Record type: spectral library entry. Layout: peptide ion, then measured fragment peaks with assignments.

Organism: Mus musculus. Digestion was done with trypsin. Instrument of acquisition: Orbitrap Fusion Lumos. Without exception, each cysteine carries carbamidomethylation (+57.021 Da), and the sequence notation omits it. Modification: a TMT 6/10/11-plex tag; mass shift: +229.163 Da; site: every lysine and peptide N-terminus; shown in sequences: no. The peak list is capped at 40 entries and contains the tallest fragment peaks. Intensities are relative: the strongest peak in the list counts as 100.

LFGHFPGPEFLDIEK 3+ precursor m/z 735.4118
- 120.0810 Th, 53.0 imm(F)
- 136.0758 Th, 16.5
- 155.0818 Th, 21.6 internal PG
- 159.0919 Th, 8.8
- 175.1191 Th, 16.3
- 199.1081 Th, 16.5 internal PE-CO
- 227.1030 Th, 33.2 internal PE
- 230.1705 Th, 99.2 cleaved tag
- 248.1810 Th, 24.6
- 284.1244 Th, 19.5 internal GPE
- 315.2597 Th, 17.5 a1
- 328.7084 Th, 35.2
- 335.1716 Th, 11.2
- 342.7057 Th, 37.0 b4 2+
- 343.2548 Th, 34.6 b1
- 353.1825 Th, 16.4
- 374.1715 Th, 21.1 internal PEF
- 376.2763 Th, 78.2 y1
- 381.1776 Th, 17.2 internal PGPE
- 402.2424 Th, 8.1
- 416.2399 Th, 9.9 b5 2+
- 487.3070 Th, 7.3 y2-H2O
- 490.3236 Th, 26.6 b2
- 491.3030 Th, 8.6
- 493.2761 Th, 6.5 b7 2+
- 505.3190 Th, 38.7 y2
- 547.3448 Th, 100.0 b3
- 606.3248 Th, 8.3 b9 2+
- 613.3359 Th, 7.4
- 618.4031 Th, 38.7 y3
- 656.4087 Th, 62.4 a4
- 658.3778 Th, 8.4
- 684.4039 Th, 75.6 b4
- 733.4299 Th, 49.3 y4
- 803.4767 Th, 30.9 a5
- 831.4724 Th, 21.4 b5
- 846.5126 Th, 22.4 y5
- 993.5813 Th, 21.0 y6
- 1029.5952 Th, 6.8
- 1276.6982 Th, 6.5 y9
Posterior probability: 99%

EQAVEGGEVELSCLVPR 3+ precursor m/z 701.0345
- 136.0759 Th, 11.8
- 158.0928 Th, 11.2 y1-NH3
- 175.1192 Th, 70.4 y1
- 178.3027 Th, 13.4
- 187.0717 Th, 16.9 internal EG
- 229.1184 Th, 17.3 internal VE
- 230.1707 Th, 30.1 cleaved tag
- 244.0936 Th, 14.3 internal EGG
- 255.1455 Th, 26.5 y2-NH3
- 270.1452 Th, 14.6
- 272.1721 Th, 72.3 y2
- 331.2187 Th, 12.7 a1
- 359.2135 Th, 35.7 b1
- 361.1555 Th, 18.9 internal LSC
- 371.2412 Th, 23.6 y3
- 376.2760 Th, 13.6
- 484.3265 Th, 14.7 y4
- 487.2722 Th, 24.9 b2
- 530.3148 Th, 13.8 a3
- 558.3091 Th, 95.3 b3
- 600.3831 Th, 11.7
- 644.3550 Th, 22.0 y5
- 657.3779 Th, 70.6 b4
- 731.3879 Th, 52.2 y6
- 786.4200 Th, 44.3 b5
- 801.4205 Th, 29.5
- 843.4421 Th, 18.1 b6
- 844.4692 Th, 33.6 y7
- 900.4634 Th, 52.6 b7
- 914.5022 Th, 13.8
- 955.5028 Th, 10.9 y8-H2O
- 973.5136 Th, 41.7 y8
- 1001.5103 Th, 20.9 a8
- 1029.5055 Th, 100.0 b8
- 1042.5780 Th, 14.7
- 1072.5800 Th, 20.1 y9
- 1128.5728 Th, 14.9 b9
- 1243.6661 Th, 28.1
- 1245.6748 Th, 20.8
- 1246.6770 Th, 20.8
Posterior probability: 99%

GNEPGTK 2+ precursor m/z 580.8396
- 120.0811 Th, 14.2
- 158.0928 Th, 17.4
- 173.1501 Th, 7.3
- 175.1194 Th, 58.6
- 176.1601 Th, 6.9
- 188.1601 Th, 8.3
- 230.1707 Th, 100.0 cleaved tag
- 235.1083 Th, 7.3
- 248.1814 Th, 7.7
- 273.1199 Th, 9.2
- 287.1923 Th, 14.9 b1
- 330.1417 Th, 17.2
- 373.2403 Th, 8.1 a2
- 376.2766 Th, 24.8 y1
- 401.2354 Th, 23.6 b2
- 417.1739 Th, 12.7
- 474.2715 Th, 8.1
- 477.3245 Th, 8.1 y2
- 502.2834 Th, 34.8 a3
- 530.2784 Th, 52.4 b3
- 534.3456 Th, 7.7 y3
- 546.2316 Th, 7.1
- 563.2582 Th, 11.5
- 564.2425 Th, 11.5
- 571.8336 Th, 8.2 prec-H2O 2+
- 572.3274 Th, 10.1 prec-NH3 2+
- 627.3307 Th, 6.5 b4
- 631.3986 Th, 77.3 y4
- 684.3515 Th, 8.8 b5
- 757.4043 Th, 6.7 a6
- 785.4003 Th, 8.1 b6
- 803.4104 Th, 12.0
- 874.4844 Th, 9.2 y6
- 931.5053 Th, 18.6
- 985.5253 Th, 10.5
- 986.5200 Th, 12.8
- 988.5324 Th, 8.2
- 1002.5422 Th, 34.0
- 1003.5422 Th, 70.1
- 1006.5505 Th, 45.6
Posterior probability: 99%

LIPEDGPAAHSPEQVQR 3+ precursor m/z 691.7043
- 136.0761 Th, 6.3
- 158.0928 Th, 6.3 y1-NH3
- 175.1194 Th, 30.7 y1
- 209.1036 Th, 8.8 internal AH
- 225.0987 Th, 13.9 internal HS
- 226.1190 Th, 6.2 internal GPA
- 227.1031 Th, 11.4 internal PE
- 230.1707 Th, 42.2 cleaved tag
- 303.1781 Th, 6.3 y2
- 315.2601 Th, 17.4 a1
- 318.1239 Th, 6.5
- 342.1302 Th, 16.0 internal PED
- 343.2551 Th, 62.5 b1
- 355.1621 Th, 20.8 internal PEQ
- 376.2765 Th, 7.1
- 399.1517 Th, 6.6 internal PEDG
- 428.3442 Th, 14.4 a2
- 448.2346 Th, 16.5
- 456.3392 Th, 100.0 b2
- 473.2566 Th, 8.8
- 481.7447 Th, 6.5 y8-H2O 2+
- 530.3055 Th, 16.8 y4
- 544.2936 Th, 9.1
- 657.3779 Th, 10.7
- 659.3511 Th, 6.8 y5
- 682.4350 Th, 11.4 b4
- 756.4010 Th, 65.2 y6
- 797.4619 Th, 31.0 b5
- 836.4724 Th, 6.9 b6-H2O
- 843.4327 Th, 44.8 y7
- 854.4832 Th, 59.4 b6
- 935.4687 Th, 18.2
- 980.4915 Th, 23.4 y8
- 1022.5721 Th, 9.0 b8
- 1051.5280 Th, 7.9 y9
- 1052.5310 Th, 9.2 y9 isotope
- 1093.6093 Th, 10.3 b9
- 1122.5659 Th, 6.0 y10
- 1225.5688 Th, 7.8
- 1227.5774 Th, 7.0
Posterior probability: 99%

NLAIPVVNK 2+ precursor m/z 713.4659
- 136.0762 Th, 3.8
- 159.0922 Th, 9.0
- 169.0977 Th, 3.9
- 169.1341 Th, 5.9 internal PV-CO
- 173.1501 Th, 4.1
- 175.1195 Th, 10.3
- 176.1602 Th, 6.0
- 186.1535 Th, 4.2
- 188.1602 Th, 6.8
- 197.1291 Th, 7.3 internal PV
- 230.1709 Th, 80.9 cleaved tag
- 248.1815 Th, 14.5
- 289.2082 Th, 8.3
- 296.1978 Th, 3.4 internal PVV
- 316.2193 Th, 8.7 a1
- 317.2034 Th, 6.1
- 344.2142 Th, 38.3 b1
- 376.2770 Th, 18.6 y1
- 429.3035 Th, 19.7 a2
- 457.2986 Th, 49.1 b2
- 490.3202 Th, 22.8 y2
- 500.3410 Th, 10.8 a3
- 511.3093 Th, 3.3 b3-NH3
- 528.3358 Th, 100.0 b3
- 589.3889 Th, 19.7 y3
- 613.4253 Th, 8.5 a4
- 628.3839 Th, 3.4
- 641.4201 Th, 34.5 b4
- 649.3605 Th, 3.6
- 688.4571 Th, 4.6 y4
- 750.4084 Th, 6.1
- 768.4839 Th, 3.7 y5-NH3
- 785.5104 Th, 63.6 y5
- 837.5413 Th, 4.0 b6
- 863.4920 Th, 3.6
- 898.5943 Th, 6.1 y6
- 969.6312 Th, 3.7 y7
- 1108.6068 Th, 7.2
- 1267.6771 Th, 5.5
- 1268.7954 Th, 3.1
Posterior probability: 99%